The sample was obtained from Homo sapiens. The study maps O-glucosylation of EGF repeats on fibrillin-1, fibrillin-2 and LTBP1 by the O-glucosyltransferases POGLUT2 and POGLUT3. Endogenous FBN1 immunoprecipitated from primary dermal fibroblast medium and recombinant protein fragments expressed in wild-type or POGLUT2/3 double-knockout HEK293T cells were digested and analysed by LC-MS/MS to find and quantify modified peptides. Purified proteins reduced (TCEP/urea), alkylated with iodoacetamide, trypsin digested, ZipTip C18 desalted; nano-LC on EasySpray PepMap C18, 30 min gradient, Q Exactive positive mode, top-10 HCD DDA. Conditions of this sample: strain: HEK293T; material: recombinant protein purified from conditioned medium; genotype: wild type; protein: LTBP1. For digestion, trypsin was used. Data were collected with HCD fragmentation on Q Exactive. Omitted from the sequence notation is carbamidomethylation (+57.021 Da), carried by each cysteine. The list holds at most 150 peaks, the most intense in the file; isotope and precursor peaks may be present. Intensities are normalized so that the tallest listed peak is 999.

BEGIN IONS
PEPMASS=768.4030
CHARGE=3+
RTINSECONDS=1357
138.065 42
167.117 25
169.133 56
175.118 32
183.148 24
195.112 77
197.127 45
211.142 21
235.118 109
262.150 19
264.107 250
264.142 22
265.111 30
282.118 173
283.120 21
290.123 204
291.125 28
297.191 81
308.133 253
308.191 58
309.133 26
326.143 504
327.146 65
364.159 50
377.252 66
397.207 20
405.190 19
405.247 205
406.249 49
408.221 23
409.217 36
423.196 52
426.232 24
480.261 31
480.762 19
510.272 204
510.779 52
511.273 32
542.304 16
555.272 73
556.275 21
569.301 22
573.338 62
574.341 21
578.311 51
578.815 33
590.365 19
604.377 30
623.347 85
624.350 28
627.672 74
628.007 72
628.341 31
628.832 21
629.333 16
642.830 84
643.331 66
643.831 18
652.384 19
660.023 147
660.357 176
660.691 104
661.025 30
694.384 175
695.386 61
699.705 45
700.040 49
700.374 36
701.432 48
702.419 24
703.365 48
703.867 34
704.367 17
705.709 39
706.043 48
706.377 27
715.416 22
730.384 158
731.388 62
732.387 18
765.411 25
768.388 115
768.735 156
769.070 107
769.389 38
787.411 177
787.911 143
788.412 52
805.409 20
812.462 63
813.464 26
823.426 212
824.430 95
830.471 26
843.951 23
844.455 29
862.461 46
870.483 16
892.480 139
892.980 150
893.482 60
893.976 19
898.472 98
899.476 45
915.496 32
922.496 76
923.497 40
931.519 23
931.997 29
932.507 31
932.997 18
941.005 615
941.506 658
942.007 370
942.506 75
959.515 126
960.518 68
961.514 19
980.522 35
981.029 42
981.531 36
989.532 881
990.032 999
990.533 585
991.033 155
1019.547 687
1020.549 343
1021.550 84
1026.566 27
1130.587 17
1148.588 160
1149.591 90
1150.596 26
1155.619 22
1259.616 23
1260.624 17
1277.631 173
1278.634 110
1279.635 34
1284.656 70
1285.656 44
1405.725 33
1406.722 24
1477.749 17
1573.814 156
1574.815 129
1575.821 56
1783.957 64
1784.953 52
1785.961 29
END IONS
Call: STHPPPLPAKEEPVEALTFSR [99%]
Elemental formula: C104H163N27O32
Monoisotopic mass: 2302.1957 Da
Intensity explained: 81%
Protein: Latent-transforming growth factor beta-binding protein 1 (LTBP1, Q14766)
Residues: 768-788
Protein's organism: Homo sapiens
Residues whose order the peaks leave open: S1-T2, P8-A9, L17-T18
Labelled peaks: 990.032 y18++ iso1, 989.532 y18++, 1019.547 y9, 941.506 y17++ iso1, 941.005 y17++, 990.533 y18++ iso2, 326.143 b3, 942.007 y17++ iso2, 1020.549 y9 iso1, 308.133 b3-H2O, 823.426 y7, 405.247 internal PPPL, 787.411 y14++, 660.357 y18+++ iso1, 694.384 y6, 1277.631 y11, 1148.588 y10, 730.384 b7, 1573.814 y14, 991.033 y18++ iso3, 892.980 y16++ iso1, 660.023 y18+++, 787.911 y14++ iso1, 892.480 y16++, 1574.815 y14 iso1, 1278.634 y11 iso1, 235.118 internal HP, 660.691 y18+++ iso2, 898.472 b9, 824.430 y7 iso1, 1149.591 y10 iso1, 623.347 y5, 1021.550 y9 iso2, 642.830 b12++, 297.191 internal PAK, 195.112 internal PP, 922.496 y8, 942.506 y17++ iso3, 555.272 internal PAKEE, 1284.656 b12, 643.331 b12++ iso1, 327.146 b3 iso1, 1783.957 y16, 573.338 internal PPPLPA, 731.388 b7 iso1, 695.386 y6 iso1, 893.482 y16++ iso2, 1575.821 y14 iso2, 169.133 internal PV-CO, 423.196 b4, 788.412 y14++ iso2, 1784.953 y16 iso1, 578.311 b11++, 406.249 internal PPPL iso1, 706.043 y19+++ iso1, 703.365 y12++, 899.476 b9 iso1, 197.127 internal PV, 1285.656 b12 iso1, 981.029 y18-H2O++ iso1, 923.497 y8 iso1, 705.709 y19+++, 981.531 y18-H2O++ iso2, 409.217 y3, 980.522 y18-H2O++, 703.867 y12++ iso1, 1279.635 y11 iso2, 1405.725 y12, 578.815 b11++ iso1, 175.118 y1, 604.377 internal PPLPAK, 661.025 y18+++ iso3, 1785.961 y16 iso2, 931.997 y17-H2O++, 844.455 y15++ iso1, 624.350 y5 iso1, 1026.566 b10, 706.377 y19+++ iso2, 1150.596 y10 iso2, 167.117 internal PP-CO, 183.148 internal PL-CO, 426.232 internal PAKE, 1406.722 y12 iso1, 1259.616 y11-H2O, 843.951 y15++, 569.301 b11-H2O++, 1155.619 b11, 556.275 internal PAKEE iso1, 574.341 internal PPPLPA iso1, 211.142 internal PL, 805.409 b15++, 397.207 internal PVEA, 893.976 y16++ iso3, 405.190 b4-H2O, 262.150 y2, 643.831 b12++ iso2, 732.387 b7 iso2, 704.367 y12++ iso2, 1130.587 y10-H2O, 1260.624 y11-H2O iso1, 870.483 a9